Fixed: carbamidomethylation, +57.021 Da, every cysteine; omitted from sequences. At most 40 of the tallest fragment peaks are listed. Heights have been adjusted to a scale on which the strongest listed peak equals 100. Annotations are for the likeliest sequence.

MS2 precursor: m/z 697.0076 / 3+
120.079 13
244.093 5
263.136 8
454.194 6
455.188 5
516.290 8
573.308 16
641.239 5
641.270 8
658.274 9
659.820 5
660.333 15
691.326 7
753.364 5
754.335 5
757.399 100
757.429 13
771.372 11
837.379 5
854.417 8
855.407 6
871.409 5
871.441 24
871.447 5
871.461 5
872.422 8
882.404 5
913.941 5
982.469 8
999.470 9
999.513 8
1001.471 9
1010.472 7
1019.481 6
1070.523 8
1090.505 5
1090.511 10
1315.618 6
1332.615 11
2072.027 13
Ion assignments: 263.136 [y2+], 516.290 [y4+], 573.308 [y5+], 660.333 [y6+], 757.399 [y7+], 871.441 [y8+], 999.513 [y9+], 1070.523 [y10+], 659.820 [y12++], 244.093 [b2+], 658.274 [b5+], 771.372 [b6+], 872.422 [b7+], 1019.481 [b8+], 1090.511 [b9+], 1332.615 [b11+], 913.941 [b16++], 982.469 [y9-NH3+], 454.194 [b4-H2O+], 455.188 [b4-NH3+], 641.270 [b5-NH3+], 753.364 [b6-H2O+], 754.335 [b6-NH3+], 854.417 [b7-H2O+], 855.407 [b7-NH3+], 1001.471 [b8-H2O+], 1315.618 [b11-NH3+], 691.326 [precursor-NH3+++], 120.079 [F immonium]
First choice: QDIDWITFAQNPSGPRPF
Reliability: 0.99
PTMs: none | Calculated mass: 2088.0065 Da | Precursor mass error: -2.6 ppm | Backbone bonds with an ion: 12 of 17 | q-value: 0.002 | Observed mass: 2088.001 Da | Order not fixed by the main ion series: Q1-D2, I3-W5, P15-R16, P17-F18

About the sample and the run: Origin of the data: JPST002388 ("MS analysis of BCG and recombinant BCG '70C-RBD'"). Recorded for this sample: organism: Mycobacterium bovis BCG; medium: Sauton medium; extract: SDS-PAGE gel band, in-gel trypsin digest. Cleaved with trypsin. Analysis was carried out on TripleTOF 5600.